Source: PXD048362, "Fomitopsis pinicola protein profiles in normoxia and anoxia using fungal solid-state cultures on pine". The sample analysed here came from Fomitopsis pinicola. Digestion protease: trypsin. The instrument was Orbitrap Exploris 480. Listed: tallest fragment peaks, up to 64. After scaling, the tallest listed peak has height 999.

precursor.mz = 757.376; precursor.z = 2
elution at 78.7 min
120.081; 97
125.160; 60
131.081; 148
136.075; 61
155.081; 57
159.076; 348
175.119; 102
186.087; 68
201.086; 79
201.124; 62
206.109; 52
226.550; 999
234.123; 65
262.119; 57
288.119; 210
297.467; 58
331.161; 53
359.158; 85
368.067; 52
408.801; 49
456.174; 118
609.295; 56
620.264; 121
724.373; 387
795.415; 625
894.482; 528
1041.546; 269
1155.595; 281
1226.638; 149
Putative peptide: SAEANFVAPFAFSR - very strong, 99%
Modified residues: none; Theoretical neutral mass: 1512.7361 Da; Matched intensity: 72%; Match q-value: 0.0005; Neutral mass: 1512.737 Da
Matched peaks: 175.119 = y1, 724.373 = y6, 795.415 = y7, 894.482 = y8, 1041.546 = y9, 1155.595 = y10, 1226.638 = y11, 159.076 = b2, 288.119 = b3, 359.158 = b4, 620.264 = b6, 456.174 = b5-NH3, 131.081 = a2, 331.161 = a4, 186.087 = internal-AN, 201.086 = internal-AE, 234.123 = internal-NF-CO, 262.119 = internal-NF, 120.081 = immonium F